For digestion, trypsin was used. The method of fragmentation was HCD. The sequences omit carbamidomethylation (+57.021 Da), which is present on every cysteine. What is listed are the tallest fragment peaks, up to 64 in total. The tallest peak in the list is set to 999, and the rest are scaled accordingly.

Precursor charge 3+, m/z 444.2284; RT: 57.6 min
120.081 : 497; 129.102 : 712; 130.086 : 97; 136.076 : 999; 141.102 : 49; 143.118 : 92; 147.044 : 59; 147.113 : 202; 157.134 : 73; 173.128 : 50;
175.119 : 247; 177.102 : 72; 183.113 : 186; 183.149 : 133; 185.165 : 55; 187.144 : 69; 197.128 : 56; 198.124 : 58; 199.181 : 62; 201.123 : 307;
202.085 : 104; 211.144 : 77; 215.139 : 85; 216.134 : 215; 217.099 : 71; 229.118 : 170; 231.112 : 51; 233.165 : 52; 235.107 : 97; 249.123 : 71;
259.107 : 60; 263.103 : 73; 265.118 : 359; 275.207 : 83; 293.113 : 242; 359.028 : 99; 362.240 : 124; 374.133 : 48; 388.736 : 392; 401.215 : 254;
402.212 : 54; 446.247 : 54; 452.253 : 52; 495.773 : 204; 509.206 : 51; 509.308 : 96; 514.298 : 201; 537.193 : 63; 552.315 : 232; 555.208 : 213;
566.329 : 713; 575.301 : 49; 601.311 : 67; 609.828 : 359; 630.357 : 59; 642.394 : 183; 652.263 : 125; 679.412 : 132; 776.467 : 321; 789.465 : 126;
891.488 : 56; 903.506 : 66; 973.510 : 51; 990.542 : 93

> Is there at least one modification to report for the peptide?
Negative.

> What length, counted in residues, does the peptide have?
It contains 11 residues.

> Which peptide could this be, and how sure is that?
YEFDPLGFSKK (almost certain)

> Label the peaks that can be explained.
y(1) at 147.113, y(2) at 275.207, y(3) at 362.240, y(4) at 509.308, y(5) at 566.329, y(6) at 679.412, y(7) at 776.467, y(7)^2 at 388.736, y(8) at 891.488, y(8)^2 at 446.247, b(2) at 293.113, b(4) at 555.208, b(5) at 652.263, y(1)-H2O at 129.102, y(1)-NH3 at 130.086, y(10)-H2O^2 at 575.301, b(4)-H2O at 537.193, a(2) at 265.118, internal PL-CO at 183.149, internal SK-H2O at 198.124, internal PL at 211.144, internal SK at 216.134, internal FS-H2O at 217.099, internal FS at 235.107, internal FD at 263.103, internal PLGFSK at 630.357, F immonium at 120.081, Y immonium at 136.076

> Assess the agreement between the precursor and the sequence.
The calculated m/z comes out at 444.2274, for an error of +2.2 ppm.

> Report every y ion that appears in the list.
y1, y2, y3, y4, y5, y6, y7 and y8.